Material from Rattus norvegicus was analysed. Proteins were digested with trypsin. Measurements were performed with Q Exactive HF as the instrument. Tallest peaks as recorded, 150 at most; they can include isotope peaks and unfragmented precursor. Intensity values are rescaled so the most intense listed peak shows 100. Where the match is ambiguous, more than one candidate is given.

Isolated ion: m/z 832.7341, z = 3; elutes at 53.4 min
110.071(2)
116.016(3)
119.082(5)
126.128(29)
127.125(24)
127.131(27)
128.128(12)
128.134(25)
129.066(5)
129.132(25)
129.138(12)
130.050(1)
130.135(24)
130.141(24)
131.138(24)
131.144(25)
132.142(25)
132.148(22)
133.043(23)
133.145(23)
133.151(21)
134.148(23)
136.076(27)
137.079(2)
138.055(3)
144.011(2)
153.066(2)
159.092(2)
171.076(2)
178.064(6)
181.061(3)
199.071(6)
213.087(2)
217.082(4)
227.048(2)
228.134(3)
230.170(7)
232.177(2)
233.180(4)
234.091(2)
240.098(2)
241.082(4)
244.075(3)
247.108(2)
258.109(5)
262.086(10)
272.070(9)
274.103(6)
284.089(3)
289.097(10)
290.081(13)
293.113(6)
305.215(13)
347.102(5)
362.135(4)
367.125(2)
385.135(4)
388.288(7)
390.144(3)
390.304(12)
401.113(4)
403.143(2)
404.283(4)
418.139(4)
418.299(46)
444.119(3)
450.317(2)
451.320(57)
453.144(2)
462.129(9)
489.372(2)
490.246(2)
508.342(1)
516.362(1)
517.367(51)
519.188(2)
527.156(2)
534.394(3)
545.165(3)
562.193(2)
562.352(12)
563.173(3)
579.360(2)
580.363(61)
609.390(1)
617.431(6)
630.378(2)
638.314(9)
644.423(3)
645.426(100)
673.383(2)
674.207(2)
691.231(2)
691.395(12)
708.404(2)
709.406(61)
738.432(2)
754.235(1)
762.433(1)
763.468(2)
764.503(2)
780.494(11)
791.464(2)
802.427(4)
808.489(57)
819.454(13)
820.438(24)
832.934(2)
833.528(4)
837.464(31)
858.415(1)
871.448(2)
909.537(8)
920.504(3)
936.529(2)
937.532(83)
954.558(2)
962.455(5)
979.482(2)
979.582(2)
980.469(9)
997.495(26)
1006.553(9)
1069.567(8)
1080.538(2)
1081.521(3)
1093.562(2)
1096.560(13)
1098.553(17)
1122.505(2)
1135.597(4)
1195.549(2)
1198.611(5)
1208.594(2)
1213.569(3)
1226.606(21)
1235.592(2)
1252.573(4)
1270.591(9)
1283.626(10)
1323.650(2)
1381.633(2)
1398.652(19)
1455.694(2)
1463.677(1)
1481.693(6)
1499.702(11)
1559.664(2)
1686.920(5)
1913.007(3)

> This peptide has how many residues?
It contains 15 residues.

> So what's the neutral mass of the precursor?
In daltons, 2495.180, from (m/z − 1.00728) × 3.

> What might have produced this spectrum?
[TMTpro]-IVQYEC[Carbamidomethyl]EGDTC[Carbamidomethyl]QEEK[TMTpro]
Estimated confidence: 99%

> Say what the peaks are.
451.320 = y1 | 580.363 = y2 | 709.406 = y3 | 837.464 = y4 | 997.495 = y5 | 1213.569 = y7 | 1270.591 = y8 | 1559.664 = y10 | 418.299 = b1 | 517.367 = b2 | 645.426 = b3 | 808.489 = b4 | 937.532 = b5 | 1226.606 = b7 | 1283.626 = b8 | 1398.652 = b9 | 1499.702 = b10 | 562.352 = y2-H2O | 691.395 = y3-H2O | 819.454 = y4-H2O | 820.438 = y4-NH3 | 979.482 = y5-H2O | 980.469 = y5-NH3 | 490.246 = y5-H2O²⁺ | 1081.521 = y6-NH3 | 1195.549 = y7-H2O | 1252.573 = y8-H2O | 791.464 = b4-NH3 | 920.504 = b5-NH3 | 1080.538 = b6-NH3 | 1208.594 = b7-H2O | 1381.633 = b9-NH3 | 1481.693 = b10-H2O | 390.304 = a1 | 489.372 = a2 | 617.431 = a3 | 780.494 = a4 | 909.537 = a5 | 1198.611 = a7 | 199.071 = internal DT-H2O | 217.082 = internal DT | 228.134 = internal VQ | 234.091 = internal TC[Carbamidomethyl]-CO | 240.098 = internal QE-H2O | 244.075 = internal TC[Carbamidomethyl]-H2O | 258.109 = internal QE | 262.086 = internal TC[Carbamidomethyl] | 272.070 = internal EC[Carbamidomethyl]-H2O | 274.103 = internal GDT | 289.097 = internal C[Carbamidomethyl]Q | 290.081 = internal EC[Carbamidomethyl] | 293.113 = internal YE | 347.102 = internal C[Carbamidomethyl]EG | 390.144 = internal TC[Carbamidomethyl]Q | 403.143 = internal EGDT | 418.139 = internal C[Carbamidomethyl]QE | 453.144 = internal YEC[Carbamidomethyl] | 462.129 = internal C[Carbamidomethyl]EGD | 519.188 = internal TC[Carbamidomethyl]QE | 133.043 = immonium C(cam) | 136.076 = immonium Y | 305.215 = cleaved tag | 126.128 = reporter ion | 127.125 = reporter ion | 127.131 = reporter ion | 128.128 = reporter ion | 128.134 = reporter ion | 129.132 = reporter ion | 129.138 = reporter ion | 130.135 = reporter ion | 130.141 = reporter ion | 131.138 = reporter ion | 131.144 = reporter ion | 132.142 = reporter ion | 132.148 = reporter ion | 133.145 = reporter ion | 133.151 = reporter ion | 134.148 = reporter ion | 137.079 = immonium Y isotope

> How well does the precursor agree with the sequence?
Error 0.0 ppm vs. calculated m/z 832.7341.

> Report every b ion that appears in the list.
b1, b2, b3, b4, b5, b7, b8, b9 and b10.

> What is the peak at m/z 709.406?
The annotation at m/z 709.406 is y3, which stands for the last 3 residues (EEK), charge 1+.